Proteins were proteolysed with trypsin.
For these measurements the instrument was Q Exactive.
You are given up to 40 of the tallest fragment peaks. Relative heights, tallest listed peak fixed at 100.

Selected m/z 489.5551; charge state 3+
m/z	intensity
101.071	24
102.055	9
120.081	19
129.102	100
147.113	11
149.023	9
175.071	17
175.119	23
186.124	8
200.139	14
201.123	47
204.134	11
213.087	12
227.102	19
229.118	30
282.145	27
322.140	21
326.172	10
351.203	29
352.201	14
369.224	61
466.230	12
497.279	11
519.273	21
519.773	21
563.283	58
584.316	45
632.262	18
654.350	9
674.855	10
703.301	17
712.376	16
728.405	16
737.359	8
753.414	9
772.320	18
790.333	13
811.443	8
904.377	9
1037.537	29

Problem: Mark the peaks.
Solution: {"102.055": "imm(E)", "120.081": "imm(F)", "129.102": "y(1)-H2O", "147.113": "y(1)", "175.071": "a(2)", "186.124": "y(2)-H2O", "204.134": "y(2)", "282.145": "y(5) 2+", "351.203": "y(3)", "466.230": "y(4)", "563.283": "y(5)", "632.262": "b(6)", "703.301": "b(7)", "772.320": "b(8)-H2O", "790.333": "b(8)", "904.377": "b(9)"}

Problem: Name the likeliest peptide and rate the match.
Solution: DSSRGEASNPDFGK
Estimated probability: 99%
Likely co-fragmented peptide: VEAKPEVQSQPPR [z=3] - y(1) 175.119, b(2) 229.118, y(3) 369.224, y(5) 584.316, b(6) 654.350, y(6) 712.376, b(7) 753.414, y(7) 811.443, y(9) 1037.537